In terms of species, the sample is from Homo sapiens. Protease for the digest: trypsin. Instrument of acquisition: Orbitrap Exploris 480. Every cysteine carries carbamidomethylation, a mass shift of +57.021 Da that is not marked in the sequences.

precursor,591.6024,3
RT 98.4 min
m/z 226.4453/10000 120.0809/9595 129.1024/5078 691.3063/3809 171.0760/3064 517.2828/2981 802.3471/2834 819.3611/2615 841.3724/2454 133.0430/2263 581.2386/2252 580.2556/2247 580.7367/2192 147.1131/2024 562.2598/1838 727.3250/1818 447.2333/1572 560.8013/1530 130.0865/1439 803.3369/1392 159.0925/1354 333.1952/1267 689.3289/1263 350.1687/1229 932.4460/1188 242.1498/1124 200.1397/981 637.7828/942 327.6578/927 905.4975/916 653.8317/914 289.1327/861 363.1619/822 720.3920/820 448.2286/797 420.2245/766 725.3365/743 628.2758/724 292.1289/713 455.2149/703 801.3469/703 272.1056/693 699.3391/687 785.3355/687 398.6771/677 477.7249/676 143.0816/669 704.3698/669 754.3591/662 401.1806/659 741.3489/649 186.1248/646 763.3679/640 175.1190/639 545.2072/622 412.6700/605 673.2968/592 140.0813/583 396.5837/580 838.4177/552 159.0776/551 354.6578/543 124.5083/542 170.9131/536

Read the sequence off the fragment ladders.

Precursor neutral mass is 1771.785 Da (m/z 591.6024, charge state 3+).

The y series goes from the C-terminus, and its starting value is water plus a proton (19.018):
y1 147.1131: +128.0953 = K
y2 333.1952: +186.0821 = W
y3 447.2333: +114.0381 = N
y4 562.2598: +115.0265 = D
y5 691.3063: +129.0465 = E
y6 819.3611: +128.0548 = Q
y7 932.4460: +113.0849 = L/I
Delta (MH+ - last y): 840.35 = an unread stretch

Beginning at a proton (1.007), read the b ions from the N-terminus:
b2 289.1327: +288.1254 = maybe C(+57.02) + K; order not shown
b? 580.2556: +291.1229 = maybe Q + Y; order not shown
b? 727.3250: +147.0694 = F
b? 841.3724: +114.0474 = N

Result: (288.1254 Da)(291.1229 Da)FNLQEDNWK, incomplete where a mass is shown. Each L may be isoleucine.

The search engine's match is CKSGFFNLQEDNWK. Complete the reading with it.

- C[+57.0215]K: calculated 288.126, observed 288.1254
- SGF: calculated 291.122, observed 291.1229
The peptide's calculated mass is 1771.799 Da.

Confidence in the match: fairly confident
Peak identities: 147.1131 y1; 333.1952 y2; 447.2333 y3; 562.2598 y4; 691.3063 y5; 819.3611 y6; 932.4460 y7; 699.3391 y11^2; 289.1327 b2; 580.2556 b5; 727.3250 b6; 841.3724 b7; 477.7249 b8^2; 129.1024 y1-18; 130.0865 y1-17; 673.2968 y5-18; 801.3469 y6-18; 802.3471 y6-17; 401.1806 y6-18^2; 272.1056 b2-17; 412.6700 b7-17^2; 133.0430 a1; 242.1498 int(LQ); 292.1289 int(SGF); 420.2245 int(KSGF); 120.0809 imm F; 159.0925 imm W